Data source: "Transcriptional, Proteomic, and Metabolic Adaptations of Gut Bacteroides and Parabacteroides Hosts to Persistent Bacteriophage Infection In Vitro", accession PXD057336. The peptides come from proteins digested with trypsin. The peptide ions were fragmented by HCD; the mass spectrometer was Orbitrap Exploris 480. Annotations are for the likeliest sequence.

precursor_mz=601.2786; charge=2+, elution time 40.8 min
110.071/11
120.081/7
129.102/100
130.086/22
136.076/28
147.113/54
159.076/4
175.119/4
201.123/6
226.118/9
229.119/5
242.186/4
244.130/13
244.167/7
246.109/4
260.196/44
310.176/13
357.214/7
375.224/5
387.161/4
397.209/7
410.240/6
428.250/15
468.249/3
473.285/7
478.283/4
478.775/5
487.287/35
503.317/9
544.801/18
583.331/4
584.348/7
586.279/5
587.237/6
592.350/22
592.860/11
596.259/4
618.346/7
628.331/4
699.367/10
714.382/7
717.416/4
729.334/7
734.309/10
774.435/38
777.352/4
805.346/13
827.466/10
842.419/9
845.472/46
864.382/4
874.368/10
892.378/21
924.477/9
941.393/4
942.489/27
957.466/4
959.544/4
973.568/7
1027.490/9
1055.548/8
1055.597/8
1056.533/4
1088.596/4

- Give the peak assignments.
  147.11	y1
310.18	y2
397.21	y3
468.25	y4
387.16	b3
587.24	b5
734.31	b6
805.35	b7
892.38	b8
129.10	y1-H2O
130.09	y1-NH3
874.37	b8-H2O
777.35	a7
864.38	a8
120.08	immonium F
136.08	immonium Y

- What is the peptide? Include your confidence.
  RDDEAFASYK (confident)
Another precursor seems to contribute: TGSLLC[Carbamidomethyl]GHEVK (2+, m/z 600.81): b2 159.08, b3 246.11, y3 375.22, y6 729.33, y7 842.42